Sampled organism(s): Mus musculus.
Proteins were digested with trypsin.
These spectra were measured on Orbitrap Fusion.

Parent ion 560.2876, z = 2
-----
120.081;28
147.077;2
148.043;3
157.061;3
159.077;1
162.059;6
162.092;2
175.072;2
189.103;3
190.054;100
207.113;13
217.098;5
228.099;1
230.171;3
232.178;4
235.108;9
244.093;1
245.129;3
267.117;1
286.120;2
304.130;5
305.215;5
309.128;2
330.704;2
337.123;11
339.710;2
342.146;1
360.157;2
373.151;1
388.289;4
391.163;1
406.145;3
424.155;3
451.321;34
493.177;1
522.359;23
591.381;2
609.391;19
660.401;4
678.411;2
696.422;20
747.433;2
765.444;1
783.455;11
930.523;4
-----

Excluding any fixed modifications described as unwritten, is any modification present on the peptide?
Yes. Mods: acetylation on the N-terminus, oxidation on M1 and a TMTpro tag on K7.

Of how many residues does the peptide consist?
Its length is 7 residues.

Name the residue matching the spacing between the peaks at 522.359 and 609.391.
The gap amounts to 87.032; the matching residue is serine (S) at residue mass 87.032.

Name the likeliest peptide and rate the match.
  [Acetyl]-M[Oxidation]FSSSAK[TMTpro] (prob. 0.99)

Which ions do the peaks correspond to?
{"immonium F": 120.081, "SS-CO internal": 147.077, "SS-H2O internal": 157.061, "SA internal": 159.077, "a1": 162.059, "SS internal": 175.072, "b1": 190.054, "FS-CO internal": 207.113, "FS-H2O internal": 217.098, "FS internal": 235.108, "cleaved tag": 305.215, "a2": 309.128, "b2": 337.123, "y4-H2O²⁺": 339.710, "b3-CH4SO": 360.157, "b3-H2O": 406.145, "b3": 424.155, "y1": 451.321, "b4-H2O": 493.177, "y2": 522.359, "y3-H2O": 591.381, "y3": 609.391, "y4-H2O": 678.411, "y4": 696.422, "y5-H2O": 765.444, "y5": 783.455, "y6": 930.523}